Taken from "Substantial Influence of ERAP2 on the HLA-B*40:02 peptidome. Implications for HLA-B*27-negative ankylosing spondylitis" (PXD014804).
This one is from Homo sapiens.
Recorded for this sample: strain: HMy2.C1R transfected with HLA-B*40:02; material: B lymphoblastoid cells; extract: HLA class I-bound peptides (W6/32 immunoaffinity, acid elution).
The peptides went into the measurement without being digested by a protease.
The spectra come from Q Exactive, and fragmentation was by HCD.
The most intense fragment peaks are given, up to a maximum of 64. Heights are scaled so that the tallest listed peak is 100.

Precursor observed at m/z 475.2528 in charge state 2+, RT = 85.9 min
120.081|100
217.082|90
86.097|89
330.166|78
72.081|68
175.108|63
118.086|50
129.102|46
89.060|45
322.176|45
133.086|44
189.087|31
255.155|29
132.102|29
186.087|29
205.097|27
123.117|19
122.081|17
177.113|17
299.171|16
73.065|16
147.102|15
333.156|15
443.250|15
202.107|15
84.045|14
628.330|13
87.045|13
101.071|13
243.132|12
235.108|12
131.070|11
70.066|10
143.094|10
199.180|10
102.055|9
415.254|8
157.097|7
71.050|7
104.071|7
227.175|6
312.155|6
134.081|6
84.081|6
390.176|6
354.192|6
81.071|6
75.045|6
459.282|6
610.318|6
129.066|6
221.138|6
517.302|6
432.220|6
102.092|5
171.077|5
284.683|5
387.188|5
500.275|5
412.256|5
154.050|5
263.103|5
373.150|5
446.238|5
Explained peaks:
118.086  y1 +V
175.108  y2 +G
322.176  y3 +F
217.082  b2 +SE
330.166  b3 +L
443.250  b4 +I
500.275  b5 +G
628.330  b6 +Q
157.097  y2-H2O
312.155  b3-H2O
610.318  b6-H2O
189.087  a2
415.254  a4
186.087  internal GQ
199.180  internal LI-CO
205.097  internal FG
227.175  internal LI
243.132  internal EL
299.171  internal IGQ
333.156  internal GQF
390.176  internal GQFG
412.256  internal LIGQ
446.238  internal IGQF
72.081  Imm-V
84.045  Imm-E-H2O
86.097  Imm-L/I
101.071  Imm-Q
102.055  Imm-E
120.081  Imm-F
Putative peptide: SELIGQFGV [0.99]
Chemical formula: C43H68N10O14
Theoretical neutral mass: 948.4916 Da
Explained intensity: 65%
Protein match: Endoplasmin (HSP90B1, P14625)
Location: 189-197
Taxon: Homo sapiens
Residues whose order the peaks leave open: S1-E2